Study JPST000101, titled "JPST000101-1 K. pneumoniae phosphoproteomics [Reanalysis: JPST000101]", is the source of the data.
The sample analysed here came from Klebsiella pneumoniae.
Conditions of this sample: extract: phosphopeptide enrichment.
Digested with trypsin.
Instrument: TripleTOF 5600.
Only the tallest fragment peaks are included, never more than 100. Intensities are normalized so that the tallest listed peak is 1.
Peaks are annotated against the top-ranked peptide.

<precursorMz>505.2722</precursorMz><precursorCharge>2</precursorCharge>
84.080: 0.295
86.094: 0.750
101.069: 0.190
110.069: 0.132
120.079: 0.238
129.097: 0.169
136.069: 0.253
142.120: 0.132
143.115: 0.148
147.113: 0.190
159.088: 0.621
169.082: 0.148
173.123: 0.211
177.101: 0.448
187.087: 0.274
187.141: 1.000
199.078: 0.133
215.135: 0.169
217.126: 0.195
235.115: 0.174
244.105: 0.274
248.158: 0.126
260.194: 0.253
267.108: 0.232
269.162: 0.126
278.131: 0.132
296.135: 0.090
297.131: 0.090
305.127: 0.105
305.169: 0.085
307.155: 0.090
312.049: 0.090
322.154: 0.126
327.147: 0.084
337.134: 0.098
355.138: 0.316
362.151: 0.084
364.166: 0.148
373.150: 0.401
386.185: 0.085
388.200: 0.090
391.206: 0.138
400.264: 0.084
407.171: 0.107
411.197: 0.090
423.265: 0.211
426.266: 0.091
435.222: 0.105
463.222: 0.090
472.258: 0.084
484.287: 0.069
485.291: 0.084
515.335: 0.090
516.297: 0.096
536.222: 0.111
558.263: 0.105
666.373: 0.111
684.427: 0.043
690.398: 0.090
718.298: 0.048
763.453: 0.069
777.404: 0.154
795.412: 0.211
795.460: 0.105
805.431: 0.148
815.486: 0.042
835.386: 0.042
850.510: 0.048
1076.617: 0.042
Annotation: 147.113 is y1 +K; 260.194 is y2 +L; 423.265 is y3 +Y; 305.169 is y4²⁺ +W; 666.373 is y5 +G; 795.412 is y6 +E; 215.135 is b2 +TI; 777.404 is y6-H2O; 187.141 is a2; 355.138 is internal EGW-H2O; 373.150 is internal EGW; 407.171 is internal GWY; 84.080 is imm(K-NH3); 86.094 is imm(L/I)
Top candidate: TIEGWYLK 0.99
Mods: none
Molecular formula: C49H72N10O13
Calculated monoisotopic mass: 1008.5280 Da
Mass error: +1.8 ppm
Explained intensity: 36%
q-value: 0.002
Precursor neutral mass: 1008.530 Da
Residues whose order the peaks leave open: T1-I2